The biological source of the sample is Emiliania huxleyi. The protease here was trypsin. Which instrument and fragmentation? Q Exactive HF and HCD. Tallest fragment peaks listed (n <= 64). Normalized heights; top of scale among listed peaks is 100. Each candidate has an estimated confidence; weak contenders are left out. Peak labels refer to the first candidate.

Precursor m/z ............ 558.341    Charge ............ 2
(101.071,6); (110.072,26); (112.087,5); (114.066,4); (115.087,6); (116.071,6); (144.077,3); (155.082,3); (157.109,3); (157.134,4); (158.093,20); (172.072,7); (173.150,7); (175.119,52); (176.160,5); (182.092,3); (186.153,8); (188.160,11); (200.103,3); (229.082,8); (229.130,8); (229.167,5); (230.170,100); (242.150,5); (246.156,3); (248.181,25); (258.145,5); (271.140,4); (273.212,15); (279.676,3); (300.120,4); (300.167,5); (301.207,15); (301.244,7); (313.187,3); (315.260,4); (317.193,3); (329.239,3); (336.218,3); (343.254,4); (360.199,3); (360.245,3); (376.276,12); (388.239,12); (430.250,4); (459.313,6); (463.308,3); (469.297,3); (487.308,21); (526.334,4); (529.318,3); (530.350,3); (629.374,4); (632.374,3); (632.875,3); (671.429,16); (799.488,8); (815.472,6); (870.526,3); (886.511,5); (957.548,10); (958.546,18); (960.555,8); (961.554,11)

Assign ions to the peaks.
y1 +R 175.119 | y2 +A 246.156 | y3 +A 317.193 | y7 629.374 | y9 +SV 815.472 | b1 +[+229.1629]-A 301.207 | b2 +S 388.239 | b3 +V 487.308 | b5 +LA 671.429 | b7 +GA 799.488 | b8 +A 870.526 | y1-H2O 157.109 | y1-NH3 158.093 | y2-NH3 229.130 | y3-NH3 300.167 | b3-H2O 469.297 | a1 273.212 | a2 360.245 | a3 459.313 | internal AGA 200.103 | internal LAG 242.150 | internal AGAA 271.140 | internal LAGA 313.187 | imm R-NH3 112.087 | cleaved tag 230.170

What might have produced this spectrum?
[+229.1629]-ASVLAGAAAR - 0.99

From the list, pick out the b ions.
b1, b2, b3, b5, b7 and b8.

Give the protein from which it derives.
Uncharacterized protein (EHUX00137_LOCUS3698, A0A7S3VZ77), residues 16 to 25.

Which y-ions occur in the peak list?
y1, y2, y3, y7 and y9.